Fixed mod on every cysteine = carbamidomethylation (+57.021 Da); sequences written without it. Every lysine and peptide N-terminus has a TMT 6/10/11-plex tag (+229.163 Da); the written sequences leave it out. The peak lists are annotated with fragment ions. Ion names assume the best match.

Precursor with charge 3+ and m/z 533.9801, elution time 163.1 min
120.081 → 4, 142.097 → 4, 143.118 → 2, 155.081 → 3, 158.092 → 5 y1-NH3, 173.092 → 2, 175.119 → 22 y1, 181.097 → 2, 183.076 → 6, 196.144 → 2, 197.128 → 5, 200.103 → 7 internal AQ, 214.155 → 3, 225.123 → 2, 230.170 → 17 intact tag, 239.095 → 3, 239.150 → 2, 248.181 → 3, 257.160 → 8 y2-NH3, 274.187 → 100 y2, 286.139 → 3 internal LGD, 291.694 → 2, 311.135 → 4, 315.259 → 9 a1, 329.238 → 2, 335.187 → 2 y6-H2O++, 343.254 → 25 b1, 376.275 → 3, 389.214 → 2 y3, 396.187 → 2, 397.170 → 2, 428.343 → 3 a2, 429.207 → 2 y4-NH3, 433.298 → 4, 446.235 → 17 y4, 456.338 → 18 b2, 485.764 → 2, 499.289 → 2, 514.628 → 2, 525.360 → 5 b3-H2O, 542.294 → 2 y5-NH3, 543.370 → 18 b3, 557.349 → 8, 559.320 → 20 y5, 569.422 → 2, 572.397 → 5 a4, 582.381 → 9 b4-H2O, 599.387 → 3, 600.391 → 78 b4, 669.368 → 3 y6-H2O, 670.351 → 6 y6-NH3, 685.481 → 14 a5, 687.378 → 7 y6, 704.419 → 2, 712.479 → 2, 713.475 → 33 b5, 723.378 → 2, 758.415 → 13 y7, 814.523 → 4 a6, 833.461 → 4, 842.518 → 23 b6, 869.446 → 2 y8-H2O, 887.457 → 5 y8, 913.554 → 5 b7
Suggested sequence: LISGIEAQLGDVR
Reliability: 99%
Modified residues: only the fixed ones
Theoretical neutral mass: 1598.9195 Da
Mass error: -0.6 ppm
Explained intensity: 84%
Protein: Keratin, type I cytoskeletal 19 (KRT19, P08727)
Protein positions: 341-353
Organism: Homo sapiens
Peptide ends: one end was not made by the enzyme
Stretches of unproven order: none

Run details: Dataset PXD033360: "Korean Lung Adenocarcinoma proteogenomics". The biological material was derived from Homo sapiens. Conditions of this sample: material: lung tissue; clinical group: never-smoker lung adenocarcinoma without EGFR or ALK alteration; extract: tryptic peptides, high-pH reversed-phase fraction, global proteome; fraction: 2. Protein digestion was performed with trypsin. Data were collected with HCD fragmentation on Q Exactive.